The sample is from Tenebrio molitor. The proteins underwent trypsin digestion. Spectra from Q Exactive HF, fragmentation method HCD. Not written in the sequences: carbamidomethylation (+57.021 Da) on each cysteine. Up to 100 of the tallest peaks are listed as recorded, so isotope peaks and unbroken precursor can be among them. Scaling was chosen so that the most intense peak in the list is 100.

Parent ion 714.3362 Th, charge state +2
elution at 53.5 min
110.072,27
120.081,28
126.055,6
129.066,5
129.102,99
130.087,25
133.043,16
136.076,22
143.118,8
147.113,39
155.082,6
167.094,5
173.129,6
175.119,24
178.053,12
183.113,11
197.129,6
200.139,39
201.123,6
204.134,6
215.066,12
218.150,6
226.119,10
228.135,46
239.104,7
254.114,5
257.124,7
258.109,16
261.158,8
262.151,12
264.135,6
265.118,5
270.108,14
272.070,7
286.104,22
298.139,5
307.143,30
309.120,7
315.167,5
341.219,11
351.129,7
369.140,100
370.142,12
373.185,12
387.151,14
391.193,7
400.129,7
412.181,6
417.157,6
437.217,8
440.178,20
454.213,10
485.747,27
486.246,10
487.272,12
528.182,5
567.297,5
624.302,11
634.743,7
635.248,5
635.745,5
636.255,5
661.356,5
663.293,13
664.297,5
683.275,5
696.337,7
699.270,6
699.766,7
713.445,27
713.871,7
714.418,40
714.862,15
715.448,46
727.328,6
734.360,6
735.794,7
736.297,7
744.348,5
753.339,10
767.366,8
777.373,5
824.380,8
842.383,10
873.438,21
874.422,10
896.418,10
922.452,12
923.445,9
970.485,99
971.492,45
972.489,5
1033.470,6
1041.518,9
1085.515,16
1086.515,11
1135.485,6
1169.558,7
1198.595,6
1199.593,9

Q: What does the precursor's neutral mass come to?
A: 1426.658 Da, i.e. (m/z − 1.00728) × 2.

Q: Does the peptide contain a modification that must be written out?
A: Modified: yes (acetylation on the N-terminus).

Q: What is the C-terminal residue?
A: K, that is, lysine.

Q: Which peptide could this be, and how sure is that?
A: (ac)-GDATAPPISNDEAK
Estimated confidence: firm, 99%
Runners-up: none

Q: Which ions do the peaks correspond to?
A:
* 129.102 = y1-H2O
* 130.087 = y1-NH3
* 147.113 = y1
* 200.139 = y2-H2O
* 201.123 = y2-NH3
* 215.066 = b2
* 218.150 = y2
* 258.109 = a3
* 286.104 = b3
* 315.167 = internal ISN
* 369.140 = b4-H2O
* 370.142 = b4-H2O+i
* 387.151 = b4
* 437.217 = y8(2+)
* 440.178 = b5-H2O
* 485.747 = y9(2+)
* 486.246 = y9(2+)+i
* 624.302 = internal PPISND
* 663.293 = y6
* 664.297 = y6+i
* 873.438 = y8
* 970.485 = y9
* 971.492 = y9+i
* 972.489 = y9+2i
* 1041.518 = y10

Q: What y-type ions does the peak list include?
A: y1, y2, y6, y8, y9 and y10.